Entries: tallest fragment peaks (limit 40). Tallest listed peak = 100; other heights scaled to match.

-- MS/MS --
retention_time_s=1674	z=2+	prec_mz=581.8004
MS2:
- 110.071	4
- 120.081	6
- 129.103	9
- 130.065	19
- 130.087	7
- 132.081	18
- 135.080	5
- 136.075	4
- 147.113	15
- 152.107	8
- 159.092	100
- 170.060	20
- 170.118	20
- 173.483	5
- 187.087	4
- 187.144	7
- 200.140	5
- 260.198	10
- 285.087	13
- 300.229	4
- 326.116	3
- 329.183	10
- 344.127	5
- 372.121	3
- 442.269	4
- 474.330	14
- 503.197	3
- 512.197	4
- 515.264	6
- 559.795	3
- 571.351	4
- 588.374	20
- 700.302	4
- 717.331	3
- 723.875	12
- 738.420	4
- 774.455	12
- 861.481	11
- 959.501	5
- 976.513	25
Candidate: WDSWNK(hib)LK
Probability: 0.90
Mods: hydroxyisobutyrylation on K6; Calculated mass: 1161.5819 Da; Error: +3.8 ppm; Share of listed intensity explained: 56%; Bond coverage: 7 of 7; Residues the ladder does not order: none
Assigned peaks: 159.09 (immonium W); 976.51 (y7+); 588.37 (y4+); 147.11 (y1+); 474.33 (y3+); 774.46 (y5+); 861.48 (y6+); 260.20 (y2+); 329.18 (internal NK(hib)); 129.10 (y1-H2O+); 130.09 (y1-NH3+); 515.26 (internal WNK(hib)); 571.35 (y4-NH3+); 442.27 (internal NK(hib)L)

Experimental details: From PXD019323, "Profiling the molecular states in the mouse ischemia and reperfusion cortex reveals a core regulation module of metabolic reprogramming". Sample source (organism): Mus musculus. Peptides were generated by digestion with trypsin. MS instrument: Q Exactive Plus | fragmentation: HCD.